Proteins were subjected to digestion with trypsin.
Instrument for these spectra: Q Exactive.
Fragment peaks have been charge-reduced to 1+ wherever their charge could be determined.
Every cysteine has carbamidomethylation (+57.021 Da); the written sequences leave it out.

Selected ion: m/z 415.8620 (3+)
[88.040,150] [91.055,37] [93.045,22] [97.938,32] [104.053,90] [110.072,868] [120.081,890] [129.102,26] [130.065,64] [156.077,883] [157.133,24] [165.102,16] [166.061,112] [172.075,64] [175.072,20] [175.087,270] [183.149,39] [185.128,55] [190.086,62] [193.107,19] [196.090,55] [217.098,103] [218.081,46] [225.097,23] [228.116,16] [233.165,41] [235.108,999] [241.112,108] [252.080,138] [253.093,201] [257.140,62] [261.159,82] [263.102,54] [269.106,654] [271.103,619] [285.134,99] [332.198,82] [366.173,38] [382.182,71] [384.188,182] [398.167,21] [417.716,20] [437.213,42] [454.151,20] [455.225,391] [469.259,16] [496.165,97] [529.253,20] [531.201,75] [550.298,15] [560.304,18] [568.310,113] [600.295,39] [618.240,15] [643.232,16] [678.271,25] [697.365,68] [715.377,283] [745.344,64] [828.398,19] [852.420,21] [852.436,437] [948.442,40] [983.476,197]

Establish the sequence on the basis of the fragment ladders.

The precursor ion at m/z 415.8620 carries charge 3+, so its neutral mass is 1244.564 Da.

Starting from water plus a proton (19.018), the y series reads from the C-terminus:
y1 156.077: +137.059 = H
y2 271.103: +115.026 = D
y3 384.188: +113.085 = L/I
y4 455.225: +71.037 = A
y5 568.310: +113.085 = L/I
y6 715.377: +147.067 = F
y7 852.436: +137.059 = H
y8 983.476: +131.040 = M
How far from the last y ion to MH+? 262.10 = tentatively D + F, or M + M, order unknown

b-ion ladder, read starting at the N-terminus, from a single proton (1.007):
b2 263.102: +262.095 = tentatively D + F, or M + M, order unknown
b4 531.201: +268.099 = tentatively H + M, order unknown
b5 678.271: +147.070 = F

The steps fix <262.095>MHFLALDH, where a mass stands for residues that they leave open. L = Leu or Ile.

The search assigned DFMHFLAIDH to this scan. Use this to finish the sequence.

Gap 262.095 -> DF (262.095)
Whole peptide: calculated 1244.565 Da, measured 1244.564.

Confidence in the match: confident, 99%
Peak labels:
y1 156.08
y2 271.10
y3 384.19
y4 455.23
y4^2 228.12
y5 568.31
y6 715.38
y7 852.44
y8 983.48
b2 263.10
b4 531.20
b5 678.27
y2-18 253.09
y3-18 366.17
y4-18 437.21
y5-18 550.30
y6-18 697.37
y7-18^2 417.72
a1 88.04
a2 235.11
int LA-28 157.13
int LA 185.13
int FL-28 233.17
int MH-28 241.11
int HF-28 257.14
int FL 261.16
int MH 269.11
int HF 285.13
int FLA 332.20
int HFLA 469.26
imm. M 104.05
imm. H 110.07
imm. F 120.08